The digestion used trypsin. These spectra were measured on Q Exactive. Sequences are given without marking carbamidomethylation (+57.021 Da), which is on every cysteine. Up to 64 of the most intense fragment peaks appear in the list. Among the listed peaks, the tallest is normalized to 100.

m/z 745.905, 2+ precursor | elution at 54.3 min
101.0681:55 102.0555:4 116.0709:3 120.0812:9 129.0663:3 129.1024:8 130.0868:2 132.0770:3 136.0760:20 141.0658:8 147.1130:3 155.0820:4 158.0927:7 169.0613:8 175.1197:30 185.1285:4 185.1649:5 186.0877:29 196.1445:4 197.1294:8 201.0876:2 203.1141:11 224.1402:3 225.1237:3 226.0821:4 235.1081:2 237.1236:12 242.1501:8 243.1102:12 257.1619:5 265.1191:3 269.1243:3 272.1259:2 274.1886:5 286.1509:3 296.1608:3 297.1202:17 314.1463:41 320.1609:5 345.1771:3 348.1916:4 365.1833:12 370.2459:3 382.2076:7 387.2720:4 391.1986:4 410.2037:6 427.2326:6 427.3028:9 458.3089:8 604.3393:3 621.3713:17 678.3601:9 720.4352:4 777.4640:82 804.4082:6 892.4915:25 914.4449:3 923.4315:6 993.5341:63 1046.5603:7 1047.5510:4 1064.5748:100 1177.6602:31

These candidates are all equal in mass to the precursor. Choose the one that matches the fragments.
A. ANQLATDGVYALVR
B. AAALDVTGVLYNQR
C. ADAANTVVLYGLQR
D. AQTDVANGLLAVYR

Option A.

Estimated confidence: 99%
Peaks accounted for: 1064.5748 y10, 777.4640 y7, 993.5341 y9, 314.1463 b3, 1177.6602 y11, 175.1197 y1, 186.0877 b2, 892.4915 y8, 136.0760 immonium Y, 297.1202 b3-NH3, 621.3713 y5, 243.1102 int NQ, 169.0613 b2-NH3, 242.1501 int QL, 458.3089 y4, 1046.5603 y10-H2O, 158.0927 a2, 427.2326 b4, 410.2037 b4-NH3, 257.1619 y2-NH3, 274.1886 y2, 320.1609 int GVY, 1047.5510 y10-NH3, 387.2720 y3, 185.1285 int LA, 391.1986 int GVYA, 348.1916 int YAL, 720.4352 y6, 370.2459 y3-NH3, 286.1509 a3, 235.1081 int YA, 272.1259 int DGV